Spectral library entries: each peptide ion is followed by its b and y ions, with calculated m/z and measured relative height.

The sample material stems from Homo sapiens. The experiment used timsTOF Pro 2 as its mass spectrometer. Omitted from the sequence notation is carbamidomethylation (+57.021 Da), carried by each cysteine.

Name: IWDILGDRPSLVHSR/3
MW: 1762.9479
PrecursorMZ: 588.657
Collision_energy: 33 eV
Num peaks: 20
300.171 205 b2
306.185 22 y5(2+)
399.210 405 y3
415.198 345 b3
476.278 674 y8(2+)
528.282 317 b4
562.302 595 y10(2+)
618.844 687 y11(2+)
675.386 999 y12(2+)
683.380 252 b12(2+)
732.900 689 y13(2+)
795.425 185 b14(2+)
795.447 202 y7
825.939 684 y14(2+)
951.548 105 y8
1066.568 120 b9
1066.575 147 y9
1123.597 372 y10
1153.600 57 b10
1349.765 22 y12

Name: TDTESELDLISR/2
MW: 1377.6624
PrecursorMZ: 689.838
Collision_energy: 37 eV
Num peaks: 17
262.151 586 y2
318.130 751 b3
375.235 391 y3
447.172 864 b4
488.319 556 y4
534.204 465 b5
603.346 243 y5
663.247 360 b6
716.430 708 y6
776.331 404 b7
845.473 374 y7
891.358 191 b8
932.505 999 y8
1004.442 48 b9
1061.547 209 y9
1162.595 330 y10
1277.622 243 y11

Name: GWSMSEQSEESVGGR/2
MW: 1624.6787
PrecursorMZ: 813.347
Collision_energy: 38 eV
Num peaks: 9
244.108 999 b2
331.140 977 b3
475.262 775 y5
733.348 449 y7
820.380 101 y8
948.438 528 y9
1077.481 123 y10
1151.431 640 b10
1164.513 831 y11